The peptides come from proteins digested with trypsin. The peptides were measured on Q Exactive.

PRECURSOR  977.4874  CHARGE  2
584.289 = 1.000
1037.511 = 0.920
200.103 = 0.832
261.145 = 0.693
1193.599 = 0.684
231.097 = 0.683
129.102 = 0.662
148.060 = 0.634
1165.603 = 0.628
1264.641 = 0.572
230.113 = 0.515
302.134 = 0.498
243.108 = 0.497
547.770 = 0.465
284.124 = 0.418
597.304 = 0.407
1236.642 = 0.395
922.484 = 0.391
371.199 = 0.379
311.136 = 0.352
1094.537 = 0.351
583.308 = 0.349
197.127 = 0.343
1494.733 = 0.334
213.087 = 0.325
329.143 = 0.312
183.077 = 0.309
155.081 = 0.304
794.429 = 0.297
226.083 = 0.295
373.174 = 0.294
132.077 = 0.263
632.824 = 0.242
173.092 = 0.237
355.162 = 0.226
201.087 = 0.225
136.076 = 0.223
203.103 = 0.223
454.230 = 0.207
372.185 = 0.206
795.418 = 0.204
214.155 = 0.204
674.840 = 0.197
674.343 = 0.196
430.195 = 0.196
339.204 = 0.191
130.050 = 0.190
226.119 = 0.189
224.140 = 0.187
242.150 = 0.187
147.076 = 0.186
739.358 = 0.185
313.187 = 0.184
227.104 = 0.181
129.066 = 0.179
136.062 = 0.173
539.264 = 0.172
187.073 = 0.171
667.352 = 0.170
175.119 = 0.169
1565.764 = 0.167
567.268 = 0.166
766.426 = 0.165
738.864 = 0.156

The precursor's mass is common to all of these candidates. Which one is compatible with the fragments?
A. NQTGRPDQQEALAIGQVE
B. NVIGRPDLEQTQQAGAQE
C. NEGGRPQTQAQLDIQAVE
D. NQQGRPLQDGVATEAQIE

NQQGRPLQDGVATEAQIE, option D.

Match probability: 99%
Fragment matches:
148.060: y1
261.145: y2
243.108: b2
584.289: b5
794.429: b7
922.484: b8
1037.511: b9
1094.537: b10
547.770: b10(2+)
1193.599: b11
597.304: b11(2+)
1264.641: b12
632.824: b12(2+)
1494.733: b14
1565.764: b15
130.050: y1-H2O
226.083: b2-NH3
567.268: b5-NH3
674.343: b13-H2O(2+)
674.840: b13-NH3(2+)
738.864: b14-H2O(2+)
739.358: b14-NH3(2+)
1165.603: a11
1236.642: a12
155.081: int AT-H2O
173.092: int AT
183.077: int EA-H2O
200.103: int AQ
201.087: int EA
203.103: int TE-CO
213.087: int TE-H2O
214.155: int LQ-CO
231.097: int TE
242.150: int LQ
284.124: int ATE-H2O
302.134: int ATE
311.136: int EAQ-H2O
313.187: int AQI
329.143: int EAQ
339.204: int PLQ
373.174: int ATEA
430.195: int TEAQ
454.230: int PLQD